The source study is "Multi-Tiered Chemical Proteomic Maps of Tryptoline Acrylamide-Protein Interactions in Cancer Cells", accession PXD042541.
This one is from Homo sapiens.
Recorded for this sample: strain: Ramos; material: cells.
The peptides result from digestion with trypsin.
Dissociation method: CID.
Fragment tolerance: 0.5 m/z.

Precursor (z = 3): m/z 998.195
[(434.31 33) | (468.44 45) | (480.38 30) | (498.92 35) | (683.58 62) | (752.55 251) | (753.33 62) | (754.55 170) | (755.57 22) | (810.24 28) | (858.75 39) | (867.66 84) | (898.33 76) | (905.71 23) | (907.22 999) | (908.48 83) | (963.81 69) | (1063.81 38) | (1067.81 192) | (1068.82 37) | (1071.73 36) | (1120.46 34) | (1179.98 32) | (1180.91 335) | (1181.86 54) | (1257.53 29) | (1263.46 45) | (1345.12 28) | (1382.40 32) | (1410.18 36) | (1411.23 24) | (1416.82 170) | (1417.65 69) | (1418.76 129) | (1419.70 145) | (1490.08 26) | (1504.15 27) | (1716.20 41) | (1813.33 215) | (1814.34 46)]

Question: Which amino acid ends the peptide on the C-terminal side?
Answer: Residue: arginine (R).

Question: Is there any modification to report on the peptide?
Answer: Yes, namely a TMTpro tag on the N-terminus and a TMTpro tag on K12.

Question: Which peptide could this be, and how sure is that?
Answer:
1) [+304.2071]-YSQAIEALPPDK[+304.2071]YGQNESFAR - 99%

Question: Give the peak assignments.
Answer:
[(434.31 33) n/a | (468.44 45) b(1) | (480.38 30) y(4) | (498.92 35) n/a | (683.58 62) b(3) | (752.55 251) y(10)++ | (753.33 62) n/a | (754.55 170) b(4) | (755.57 22) b(4) iso1 | (810.24 28) y(11)++ | (858.75 39) y(12)++ | (867.66 84) b(5) | (898.33 76) y(13)-H2O++ | (905.71 23) n/a | (907.22 999) y(13)++ | (908.48 83) y(8) | (963.81 69) y(14)++ | (1063.81 38) y(16)++ | (1067.81 192) b(7) | (1068.82 37) b(7) iso1 | (1071.73 36) n/a | (1120.46 34) y(17)++ | (1179.98 32) n/a | (1180.91 335) b(8) | (1181.86 54) b(8) iso1 | (1257.53 29) b(17)++ | (1263.46 45) y(20)++ | (1345.12 28) n/a | (1382.40 32) n/a | (1410.18 36) b(20)++ | (1411.23 24) n/a | (1416.82 170) n/a | (1417.65 69) n/a | (1418.76 129) n/a | (1419.70 145) n/a | (1490.08 26) b(11) | (1504.15 27) y(10) | (1716.20 41) y(12) | (1813.33 215) y(13) | (1814.34 46) y(13) iso1]